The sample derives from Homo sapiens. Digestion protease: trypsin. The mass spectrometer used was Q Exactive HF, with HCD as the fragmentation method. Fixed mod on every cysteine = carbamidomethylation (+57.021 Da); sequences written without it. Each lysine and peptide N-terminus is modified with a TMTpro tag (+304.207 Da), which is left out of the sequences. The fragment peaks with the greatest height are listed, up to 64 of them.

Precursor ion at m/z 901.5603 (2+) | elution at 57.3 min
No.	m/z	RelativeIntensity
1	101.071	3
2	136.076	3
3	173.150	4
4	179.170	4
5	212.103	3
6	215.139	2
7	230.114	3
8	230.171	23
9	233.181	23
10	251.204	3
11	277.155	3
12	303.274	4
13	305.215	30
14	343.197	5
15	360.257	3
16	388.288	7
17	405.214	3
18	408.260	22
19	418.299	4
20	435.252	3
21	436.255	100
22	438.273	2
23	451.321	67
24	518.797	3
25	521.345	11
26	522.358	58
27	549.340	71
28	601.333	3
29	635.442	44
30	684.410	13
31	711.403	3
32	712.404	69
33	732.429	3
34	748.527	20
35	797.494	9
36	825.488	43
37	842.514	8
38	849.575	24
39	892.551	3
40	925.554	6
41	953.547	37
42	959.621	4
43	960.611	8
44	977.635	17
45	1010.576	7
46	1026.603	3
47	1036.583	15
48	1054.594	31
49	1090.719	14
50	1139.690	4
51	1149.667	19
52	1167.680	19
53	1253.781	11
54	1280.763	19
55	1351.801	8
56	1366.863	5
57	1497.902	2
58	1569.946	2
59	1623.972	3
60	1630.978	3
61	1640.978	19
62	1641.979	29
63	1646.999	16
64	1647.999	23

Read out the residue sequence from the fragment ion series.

A precursor at m/z 901.5603 with charge 2+ means a neutral mass of 1801.106 Da.

The y ladder begins at 19.018 (water plus a proton) and is read from the C-terminus:
y1 451.321: +432.303 = K(+304.21)
y2 522.358: +71.037 = A
y3 635.442: +113.084 = L/I
y4 748.527: +113.085 = L/I
y5 849.575: +101.048 = T
y6 977.635: +128.060 = Q
y7 1090.719: +113.084 = L/I
y8 1253.781: +163.062 = Y
y9 1366.863: +113.082 = L/I
Gap between the last y ion and the whole peptide (MH+): 435.25 = M with the terminal +304.21

Reading from the N-terminal end, the b series starts at a proton (1.007):
b1 436.255: +435.248 = M with the terminal +304.21
b2 549.340: +113.085 = L/I
b3 712.404: +163.064 = Y
b4 825.488: +113.084 = L/I
b5 953.547: +128.059 = Q
b6 1054.594: +101.047 = T
b7 1167.680: +113.086 = L/I
b8 1280.763: +113.083 = L/I
b9 1351.801: +71.038 = A
From the last b ion to the whole peptide (MH+, less water): 432.30 = K(+304.21)

Spectrum assigned to MIYLQTLLAK (calc. 1801.103 Da). The ladders do not distinguish L from I.

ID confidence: 0.99
Peaks accounted for: immonium Q (101.071), immonium Y (136.076), int QT-H2O (212.103), int TL (215.139), int QT (230.114), int IY (277.155), tag ion (305.215), int LQT (343.197), int YLQ (405.214), a_1 (408.260), b_1 (436.255), y_1 (451.321), a_2 (521.345), y_2 (522.358), b_2 (549.340), y_3 (635.442), a_3 (684.410), b_3 (712.404), y_4 (748.527), a_4 (797.494), b_4 (825.488), y_5 (849.575), p-H2O^2 (892.551), a_5 (925.554), b_5 (953.547), y_6-H2O (959.621), y_6-NH3 (960.611), y_6 (977.635), a_6 (1026.603), b_6-H2O (1036.583), b_6 (1054.594), y_7 (1090.719), a_7 (1139.690), b_7-H2O (1149.667), b_7 (1167.680), y_8 (1253.781), b_8 (1280.763), b_9 (1351.801), y_9 (1366.863)